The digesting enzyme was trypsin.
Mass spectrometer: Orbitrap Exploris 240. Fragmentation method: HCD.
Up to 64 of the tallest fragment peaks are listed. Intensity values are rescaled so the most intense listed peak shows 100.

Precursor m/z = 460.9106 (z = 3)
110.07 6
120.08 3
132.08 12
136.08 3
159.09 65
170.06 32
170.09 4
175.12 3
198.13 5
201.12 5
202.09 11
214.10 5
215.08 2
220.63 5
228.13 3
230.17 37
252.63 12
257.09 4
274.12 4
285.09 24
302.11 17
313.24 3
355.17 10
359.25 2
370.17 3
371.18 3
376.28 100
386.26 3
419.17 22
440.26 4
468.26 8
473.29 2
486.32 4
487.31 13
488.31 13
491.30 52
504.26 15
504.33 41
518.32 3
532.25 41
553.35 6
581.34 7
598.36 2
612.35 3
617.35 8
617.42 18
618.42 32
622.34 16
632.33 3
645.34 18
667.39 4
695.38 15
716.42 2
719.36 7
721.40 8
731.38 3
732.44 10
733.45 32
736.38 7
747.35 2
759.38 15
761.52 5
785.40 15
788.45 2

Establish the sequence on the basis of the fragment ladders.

The precursor is at m/z 460.9106, its charge is 3+, and its neutral mass is 1379.710 Da.

The y series goes from the C-terminus, and its starting value is water plus a proton (19.018):
y1 376.28: +357.26 = K(+229.16)
y2 491.30: +115.02 = D
y3 622.34: +131.04 = M
y4 736.38: +114.04 = N
MH+ - last y ion: 644.34 = an open gap

From a start of one proton (1.007), the b ions read from the N-terminal end:
b? 419.17: +418.16 = an open gap
b? 532.25: +113.08 = L/I
b? 645.34: +113.09 = L/I
b? 759.38: +114.04 = N
Taking water and the last b ion from MH+ leaves 603.33 = an open gap

That gives [418.16]LLNMDK[+229.1629]; these steps do not settle the rest. Each L may be isoleucine.

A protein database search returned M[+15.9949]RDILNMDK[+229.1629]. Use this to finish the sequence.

418.16: M[+15.9949]RD, 418.163 by calculation
Peptide mass: 1379.710 Da (calculated).

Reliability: 99%
Matched peaks:
- y1 +K[+229.1629], 376.28
- y2 +D, 491.30
- y3 +M, 622.34
- y4 +N, 736.38
- y8(2+), 617.35
- b3 +M[+15.9949]RD, 419.17
- b4 +I, 532.25
- b5 +L, 645.34
- b6 +N, 759.38
- y1-NH3, 359.25
- y2-H2O, 473.29
- y4-NH3, 719.36
- b3-CH4SO, 355.17
- b4-CH4SO, 468.26
- b5-CH4SO, 581.34
- b6-CH4SO, 695.38
- a4, 504.26
- a6, 731.38
- cleaved tag, 230.17